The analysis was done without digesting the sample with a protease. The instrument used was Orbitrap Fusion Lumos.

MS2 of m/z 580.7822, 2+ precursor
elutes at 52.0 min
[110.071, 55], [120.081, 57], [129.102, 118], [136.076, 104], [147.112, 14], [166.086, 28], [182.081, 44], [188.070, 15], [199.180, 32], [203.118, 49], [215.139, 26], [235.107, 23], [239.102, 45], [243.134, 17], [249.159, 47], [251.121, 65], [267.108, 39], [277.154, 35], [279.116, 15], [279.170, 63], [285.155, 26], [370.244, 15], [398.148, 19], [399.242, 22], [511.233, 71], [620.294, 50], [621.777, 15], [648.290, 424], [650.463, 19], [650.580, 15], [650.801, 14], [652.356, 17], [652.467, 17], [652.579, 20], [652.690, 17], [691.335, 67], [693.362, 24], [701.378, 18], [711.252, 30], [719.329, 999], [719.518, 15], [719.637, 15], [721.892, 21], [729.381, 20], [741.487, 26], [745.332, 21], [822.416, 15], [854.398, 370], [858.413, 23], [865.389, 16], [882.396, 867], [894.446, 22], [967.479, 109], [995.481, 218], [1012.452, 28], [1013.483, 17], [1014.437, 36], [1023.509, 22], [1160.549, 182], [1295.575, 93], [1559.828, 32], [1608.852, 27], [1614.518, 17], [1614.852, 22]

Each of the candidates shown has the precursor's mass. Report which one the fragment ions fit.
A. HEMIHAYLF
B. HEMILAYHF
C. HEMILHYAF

Answer: A

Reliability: near certain, 99%
Peaks accounted for:
mz,ion
719.329,b_6
882.396,b_7
648.290,b_5
854.398,a_7
995.481,b_8
1160.549,prec
967.479,a_8
136.076,immonium Y
511.233,b_4
691.335,a_6
279.170,y_2
120.081,immonium F
110.071,immonium H
620.294,a_5
249.159,int(YL-CO)
267.108,b_2
277.154,int(YL)
166.086,y_1
235.107,int(AY)
1023.509,y_8
894.446,y_7
398.148,b_3